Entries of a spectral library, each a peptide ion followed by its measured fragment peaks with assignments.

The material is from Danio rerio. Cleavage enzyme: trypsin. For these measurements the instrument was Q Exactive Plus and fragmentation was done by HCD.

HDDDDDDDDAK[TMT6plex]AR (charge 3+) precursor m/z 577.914
productMz 110.071 | intensity 999 | annotation imm H; productMz 112.087 | intensity 15 | annotation imm R-NH3; productMz 136.086 | intensity 21; productMz 138.066 | intensity 27
productMz 157.108 | intensity 15 | annotation y1-H2O; productMz 164.081 | intensity 17; productMz 164.920 | intensity 18; productMz 167.055 | intensity 19
productMz 175.118 | intensity 93 | annotation y1; productMz 181.108 | intensity 83; productMz 214.097 | intensity 14; productMz 230.170 | intensity 73 | annotation intact tag
productMz 231.060 | intensity 39 | annotation int DD; productMz 235.082 | intensity 20 | annotation b2-H2O; productMz 239.093 | intensity 16; productMz 253.079 | intensity 16
productMz 253.092 | intensity 198 | annotation b2; productMz 285.008 | intensity 15; productMz 299.060 | intensity 25; productMz 301.139 | intensity 44
productMz 314.190 | intensity 16; productMz 337.728 | intensity 287 | annotation y4²⁺; productMz 346.086 | intensity 23 | annotation int DDD; productMz 350.108 | intensity 25 | annotation b3-H2O
productMz 355.068 | intensity 56; productMz 356.069 | intensity 66; productMz 357.064 | intensity 15; productMz 368.118 | intensity 21 | annotation b3
productMz 395.241 | intensity 180 | annotation y5²⁺; productMz 429.299 | intensity 17 | annotation int AK[TMT6plex]; productMz 443.181 | intensity 21; productMz 452.754 | intensity 157 | annotation y6²⁺
productMz 480.258 | intensity 44; productMz 483.145 | intensity 30 | annotation b4; productMz 507.783 | intensity 21; productMz 510.268 | intensity 146 | annotation y7²⁺
productMz 520.330 | intensity 24; productMz 528.741 | intensity 27; productMz 528.792 | intensity 15; productMz 530.286 | intensity 22
productMz 567.780 | intensity 118 | annotation y8²⁺; productMz 571.907 | intensity 46 | annotation precursor-H2O³⁺; productMz 586.383 | intensity 18 | annotation y3-NH3; productMz 598.170 | intensity 31 | annotation b5
productMz 625.294 | intensity 77 | annotation y9²⁺; productMz 657.420 | intensity 14 | annotation y4-NH3; productMz 674.446 | intensity 18 | annotation y4; productMz 682.807 | intensity 91 | annotation y10²⁺
productMz 713.196 | intensity 43 | annotation b6; productMz 732.309 | intensity 18; productMz 740.320 | intensity 198 | annotation y11²⁺; productMz 788.300 | intensity 19
productMz 788.819 | intensity 38; productMz 789.321 | intensity 48 | annotation y12-NH3²⁺; productMz 789.812 | intensity 36; productMz 797.833 | intensity 333 | annotation y12²⁺
productMz 802.824 | intensity 21; productMz 828.221 | intensity 24 | annotation b7; productMz 865.412 | intensity 16; productMz 943.247 | intensity 27 | annotation b8
productMz 1058.281 | intensity 17 | annotation b9; productMz 1324.513 | intensity 16; productMz 1437.538 | intensity 15; productMz 1440.525 | intensity 27
Assignment confidence: 99%